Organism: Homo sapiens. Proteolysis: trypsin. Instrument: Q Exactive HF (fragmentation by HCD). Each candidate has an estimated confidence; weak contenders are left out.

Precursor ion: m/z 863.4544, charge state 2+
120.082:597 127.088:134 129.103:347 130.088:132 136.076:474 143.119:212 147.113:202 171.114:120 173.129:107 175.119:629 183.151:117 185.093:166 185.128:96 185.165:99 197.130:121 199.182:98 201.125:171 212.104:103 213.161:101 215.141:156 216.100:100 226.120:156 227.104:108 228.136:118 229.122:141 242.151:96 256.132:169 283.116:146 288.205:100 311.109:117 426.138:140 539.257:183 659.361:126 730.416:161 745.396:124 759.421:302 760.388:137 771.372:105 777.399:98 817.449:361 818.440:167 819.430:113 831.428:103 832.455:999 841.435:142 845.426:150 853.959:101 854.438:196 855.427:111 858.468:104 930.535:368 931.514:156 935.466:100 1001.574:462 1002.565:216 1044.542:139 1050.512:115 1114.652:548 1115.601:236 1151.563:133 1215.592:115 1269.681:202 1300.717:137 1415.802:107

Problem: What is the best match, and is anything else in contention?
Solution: M(ox)YDSVLALSAALQATR
Chance of being right: 99%
Close rivals: nothing close

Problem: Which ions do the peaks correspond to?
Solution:
175.12 → y1
730.42 → y7
817.45 → y8
930.54 → y9
1001.57 → y10
1114.65 → y11
1415.80 → y14
311.11 → b2
426.14 → b3
283.12 → a2
854.44 → precursor-H2O++
136.08 → imm(Y)

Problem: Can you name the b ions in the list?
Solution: b2 and b3.

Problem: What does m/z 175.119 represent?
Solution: Peak at m/z 175.119, assigned y1: the last residue (R), charge 1+.

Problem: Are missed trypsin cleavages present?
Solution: Missed sites: 0.